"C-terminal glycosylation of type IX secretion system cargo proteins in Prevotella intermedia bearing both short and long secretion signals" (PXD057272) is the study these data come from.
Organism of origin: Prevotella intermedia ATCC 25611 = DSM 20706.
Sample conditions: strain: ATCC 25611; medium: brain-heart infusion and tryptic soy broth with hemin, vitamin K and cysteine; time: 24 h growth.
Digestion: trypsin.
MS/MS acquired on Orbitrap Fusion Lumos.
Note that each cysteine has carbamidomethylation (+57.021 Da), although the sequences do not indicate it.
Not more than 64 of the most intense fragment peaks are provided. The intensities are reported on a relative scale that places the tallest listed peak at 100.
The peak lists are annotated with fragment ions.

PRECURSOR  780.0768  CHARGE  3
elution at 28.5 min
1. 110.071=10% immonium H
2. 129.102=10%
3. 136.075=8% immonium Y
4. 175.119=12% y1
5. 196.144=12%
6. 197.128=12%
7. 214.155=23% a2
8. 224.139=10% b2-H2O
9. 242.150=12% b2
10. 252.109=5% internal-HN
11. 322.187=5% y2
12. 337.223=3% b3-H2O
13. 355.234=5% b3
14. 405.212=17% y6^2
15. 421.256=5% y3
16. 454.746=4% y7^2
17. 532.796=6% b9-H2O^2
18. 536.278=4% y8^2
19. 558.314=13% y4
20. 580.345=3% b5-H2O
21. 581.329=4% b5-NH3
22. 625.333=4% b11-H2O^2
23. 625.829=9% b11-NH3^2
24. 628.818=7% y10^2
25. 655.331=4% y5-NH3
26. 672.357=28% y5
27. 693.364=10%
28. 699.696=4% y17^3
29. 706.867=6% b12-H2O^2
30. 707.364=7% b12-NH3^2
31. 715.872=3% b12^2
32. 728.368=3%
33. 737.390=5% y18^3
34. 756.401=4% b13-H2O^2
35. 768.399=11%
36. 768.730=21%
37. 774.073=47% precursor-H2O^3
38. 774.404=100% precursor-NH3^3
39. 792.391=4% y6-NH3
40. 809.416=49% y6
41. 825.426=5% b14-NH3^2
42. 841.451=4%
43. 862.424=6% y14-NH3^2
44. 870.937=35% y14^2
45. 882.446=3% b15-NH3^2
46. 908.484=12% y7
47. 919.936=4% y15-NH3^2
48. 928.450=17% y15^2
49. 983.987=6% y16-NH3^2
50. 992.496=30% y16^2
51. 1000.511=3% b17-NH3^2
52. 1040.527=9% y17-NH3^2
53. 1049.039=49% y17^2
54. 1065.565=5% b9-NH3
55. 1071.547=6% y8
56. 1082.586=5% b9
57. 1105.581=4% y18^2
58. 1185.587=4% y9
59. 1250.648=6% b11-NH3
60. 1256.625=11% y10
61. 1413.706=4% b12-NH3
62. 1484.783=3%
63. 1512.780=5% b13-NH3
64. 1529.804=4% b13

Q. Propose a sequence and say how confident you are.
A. QLLKDNRVDANYVHNHVFR
Confidence: 99%